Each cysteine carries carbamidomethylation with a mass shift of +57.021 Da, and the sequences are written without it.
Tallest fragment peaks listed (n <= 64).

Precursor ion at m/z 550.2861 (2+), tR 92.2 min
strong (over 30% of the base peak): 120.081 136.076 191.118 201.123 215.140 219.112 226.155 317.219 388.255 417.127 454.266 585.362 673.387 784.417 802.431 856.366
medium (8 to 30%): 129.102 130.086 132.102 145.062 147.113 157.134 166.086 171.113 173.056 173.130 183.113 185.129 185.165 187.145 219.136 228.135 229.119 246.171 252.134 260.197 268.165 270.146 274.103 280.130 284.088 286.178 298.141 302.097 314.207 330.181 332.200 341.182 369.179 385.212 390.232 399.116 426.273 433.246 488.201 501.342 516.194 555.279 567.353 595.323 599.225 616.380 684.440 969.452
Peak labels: 147.113: y1+ +K, 260.197: y2+ +L, 317.219: y3+ +G, 388.255: y4+ +A, 501.342: y5+ +I, 673.387: y7+ +GD, 802.431: y8+ +E, 298.141: b3+ +(pyro)-QSV, 599.225: b6+ +EGD, 129.102: y1-H2O+, 130.086: y1-NH3+, 784.417: y8-H2O+, 280.130: b3-H2O+, 270.146: a3+, 284.088: internal EGD-H2O, 302.097: internal EGD
Candidate: (pyro)-QSVEGDIAGLK
Confidence: 99%
Chemical formula: C47H78N12O18
Explained intensity: 30%
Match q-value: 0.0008
Order not shown by the fragments: Q1-V3, G5-D6

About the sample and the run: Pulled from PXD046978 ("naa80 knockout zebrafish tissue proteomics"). Organism: Danio rerio. Sample conditions: material: gut; genotype: wild type. enzyme=trypsin. Spectra were acquired by HCD fragmentation; the instrument was Orbitrap Exploris 480.